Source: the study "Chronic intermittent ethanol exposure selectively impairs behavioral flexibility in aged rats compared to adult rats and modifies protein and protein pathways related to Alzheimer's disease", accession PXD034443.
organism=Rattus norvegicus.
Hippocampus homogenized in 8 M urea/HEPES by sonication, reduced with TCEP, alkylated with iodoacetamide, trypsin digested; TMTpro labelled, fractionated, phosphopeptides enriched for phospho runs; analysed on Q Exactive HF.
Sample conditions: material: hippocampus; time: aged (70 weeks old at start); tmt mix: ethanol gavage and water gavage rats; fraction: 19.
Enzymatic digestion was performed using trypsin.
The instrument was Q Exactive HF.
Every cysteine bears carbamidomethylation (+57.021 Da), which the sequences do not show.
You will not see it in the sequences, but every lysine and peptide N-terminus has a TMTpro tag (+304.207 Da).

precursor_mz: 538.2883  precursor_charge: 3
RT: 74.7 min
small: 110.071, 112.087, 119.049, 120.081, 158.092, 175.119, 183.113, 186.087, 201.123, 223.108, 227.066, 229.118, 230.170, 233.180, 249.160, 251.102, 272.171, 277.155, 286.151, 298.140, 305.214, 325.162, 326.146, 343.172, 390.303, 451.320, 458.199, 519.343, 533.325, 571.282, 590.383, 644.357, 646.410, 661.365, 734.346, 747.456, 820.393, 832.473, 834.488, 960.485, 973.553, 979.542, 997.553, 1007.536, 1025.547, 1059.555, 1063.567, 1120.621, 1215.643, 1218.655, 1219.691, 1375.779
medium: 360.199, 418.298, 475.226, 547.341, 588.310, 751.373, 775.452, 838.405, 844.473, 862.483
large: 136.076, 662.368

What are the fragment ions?
112.087	immonium R-NH3
136.076	immonium Y
158.092	y1-NH3
175.119	y1
183.113	int LS-H2O
186.087	int GQ
201.123	int LS
223.108	int SY-CO
229.118	int DL
249.160	int YL-CO
251.102	int SY
277.155	int YL
286.151	y2-NH3
305.214	whole tag
343.172	y3-NH3
360.199	y3
390.303	a1
418.298	b1
458.199	y4-NH3
475.226	y4
519.343	a2
547.341	b2
571.282	y5-NH3
588.310	y5
644.357	b3-H2O
662.368	b3
734.346	y6-NH3
747.456	a4
751.373	y6
775.452	b4
820.393	y7-H2O
834.488	a5
838.405	y7
844.473	b5-H2O
862.483	b5
997.553	a6
1007.536	b6-H2O
1025.547	b6
1120.621	b7-H2O

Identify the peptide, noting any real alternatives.
* LEDLSYLDGQR: secure, 99%

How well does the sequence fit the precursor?
The mass error is +0.1 ppm, as the calculated m/z is 538.2882.

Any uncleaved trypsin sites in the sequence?
No missed cleavages.

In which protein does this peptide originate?
Protein TANC1 (Tanc1, Q6F6B3), residues 319 to 329.

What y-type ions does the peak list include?
y1, y3, y4, y5, y6 and y7.